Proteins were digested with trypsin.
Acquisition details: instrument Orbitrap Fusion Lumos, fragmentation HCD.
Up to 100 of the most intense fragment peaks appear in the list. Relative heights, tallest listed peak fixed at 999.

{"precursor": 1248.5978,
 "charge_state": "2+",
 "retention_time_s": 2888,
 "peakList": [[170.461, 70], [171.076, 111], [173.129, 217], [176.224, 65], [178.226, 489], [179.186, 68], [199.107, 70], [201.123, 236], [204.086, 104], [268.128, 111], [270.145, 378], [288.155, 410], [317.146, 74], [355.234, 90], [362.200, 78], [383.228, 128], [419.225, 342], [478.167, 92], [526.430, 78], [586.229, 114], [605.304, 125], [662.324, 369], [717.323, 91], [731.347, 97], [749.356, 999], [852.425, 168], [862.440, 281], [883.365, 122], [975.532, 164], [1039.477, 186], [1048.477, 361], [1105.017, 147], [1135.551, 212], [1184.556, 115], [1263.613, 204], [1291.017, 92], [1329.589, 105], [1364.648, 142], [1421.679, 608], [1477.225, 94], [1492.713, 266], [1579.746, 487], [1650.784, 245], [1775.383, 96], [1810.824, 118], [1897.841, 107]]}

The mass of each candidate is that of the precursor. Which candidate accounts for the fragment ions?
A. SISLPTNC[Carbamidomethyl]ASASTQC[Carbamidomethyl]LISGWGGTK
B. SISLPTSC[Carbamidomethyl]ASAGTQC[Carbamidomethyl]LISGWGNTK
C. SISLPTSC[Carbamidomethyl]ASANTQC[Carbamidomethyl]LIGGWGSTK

B
Matched b and y ions by option: 7 for A, 20 for B and 10 for C.

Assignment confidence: near certain, 99%
Fragment assignments:
173.129  a2
199.107  internal PT
201.123  b2
270.145  b3-H2O
288.155  b3
317.146  internal SAGT
362.200  y3
383.228  b4-H2O
419.225  y4
605.304  y5
662.324  y6
731.347  y7-H2O
749.356  y7
862.440  y8
975.532  y9
1039.477  y20-H2O++
1048.477  y20++
1105.017  y21++
1135.551  y10
1263.613  y11
1364.648  y12
1421.679  y13
1492.713  y14
1579.746  y15
1650.784  y16
1810.824  y17
1897.841  y18